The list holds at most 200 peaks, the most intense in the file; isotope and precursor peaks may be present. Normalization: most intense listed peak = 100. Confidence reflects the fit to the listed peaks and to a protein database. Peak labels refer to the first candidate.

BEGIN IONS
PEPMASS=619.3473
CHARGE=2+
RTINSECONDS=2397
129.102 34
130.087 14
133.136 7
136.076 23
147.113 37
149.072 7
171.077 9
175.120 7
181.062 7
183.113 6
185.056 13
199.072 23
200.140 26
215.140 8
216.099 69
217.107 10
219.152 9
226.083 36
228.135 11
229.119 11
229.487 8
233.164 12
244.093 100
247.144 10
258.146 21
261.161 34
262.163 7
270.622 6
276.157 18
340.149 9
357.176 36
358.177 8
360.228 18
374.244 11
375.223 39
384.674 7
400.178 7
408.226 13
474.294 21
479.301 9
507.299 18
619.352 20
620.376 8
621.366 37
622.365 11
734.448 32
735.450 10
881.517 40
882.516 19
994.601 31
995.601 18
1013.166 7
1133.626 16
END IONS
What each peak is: 147.11 (y1 +K) | 276.16 (y2 +E) | 375.22 (y3 +V) | 474.29 (y4 +V) | 621.37 (y5 +F) | 734.45 (y6 +L) | 881.52 (y7 +F) | 994.60 (y8 +L) | 244.09 (b2 +NE) | 357.18 (b3 +L) | 129.10 (y1-H2O) | 130.09 (y1-NH3) | 258.15 (y2-H2O) | 226.08 (b2-H2O) | 340.15 (b3-NH3) | 216.10 (a2) | 619.35 (precursor^2) | 219.15 (internal FV-CO) | 229.12 (internal VE) | 233.16 (internal LF-CO) | 247.14 (internal FV) | 261.16 (internal LF) | 360.23 (internal LFV) | 374.24 (internal LFL) | 507.30 (internal FLFV) | 262.16 (internal LF M+1) | 358.18 (b3 M+1) | 622.37 (y5 M+1) | 735.45 (y6 M+1) | 882.52 (y7 M+1) | 995.60 (y8 M+1)
Assignment: NELFLFVVEK
Estimated probability: 99%
Mods: none | Chemical formula: C60H92N12O16 | Mass error: +3.7 ppm | Bond coverage: 8 of 9 | Order taken from the database: N1-E2

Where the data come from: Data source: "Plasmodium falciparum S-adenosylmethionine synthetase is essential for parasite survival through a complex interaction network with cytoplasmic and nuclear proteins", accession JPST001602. The sample: organism: Plasmodium falciparum; strain: NF54; extract: streptavidin pull-down of biotinylated proteins; method: nanoLC-MS/MS Orbitrap Exploris 480 DDA positive mode. The digestion used trypsin. Frag. method: HCD.